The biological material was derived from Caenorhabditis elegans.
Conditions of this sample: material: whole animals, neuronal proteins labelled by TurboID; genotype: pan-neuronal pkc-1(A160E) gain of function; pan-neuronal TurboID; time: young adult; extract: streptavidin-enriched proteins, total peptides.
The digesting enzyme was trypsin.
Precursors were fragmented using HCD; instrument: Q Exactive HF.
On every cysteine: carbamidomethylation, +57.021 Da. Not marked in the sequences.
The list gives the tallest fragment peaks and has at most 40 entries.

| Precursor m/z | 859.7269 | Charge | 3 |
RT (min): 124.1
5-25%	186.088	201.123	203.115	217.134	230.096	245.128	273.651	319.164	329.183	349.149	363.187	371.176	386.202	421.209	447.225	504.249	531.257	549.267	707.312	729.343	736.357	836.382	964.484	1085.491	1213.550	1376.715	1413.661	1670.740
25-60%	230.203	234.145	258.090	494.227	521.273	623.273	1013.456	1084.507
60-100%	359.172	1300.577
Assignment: SLQGYPFNPCLSEANYLEMESK - firm
Mods: only the fixed ones
Formula: C113H169N27O38S2
Precursor mass error: +1.0 ppm
Cleavages seen: 15 of 21
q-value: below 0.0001
Peaks accounted for:
ion	m/z
int(PFN)	359.172
y11	1300.577
y5	623.273
y2	234.145
y9	1084.507
int(PC)	258.090
y8	1013.456
y4	494.227
a5	521.273
int(PF-CO)	217.134
y14	1670.740
b5	549.267
b3	329.183
y3	363.187
int(PCL)	371.176
y6	736.357
b2	201.123
int(PF)	245.128
b4	386.202
int(QGY)	349.149
b5-H2O	531.257
y12	1413.661
y10	1213.550
int(PC-CO)	230.096
int(PFNPCL)	729.343
int(QG)	186.088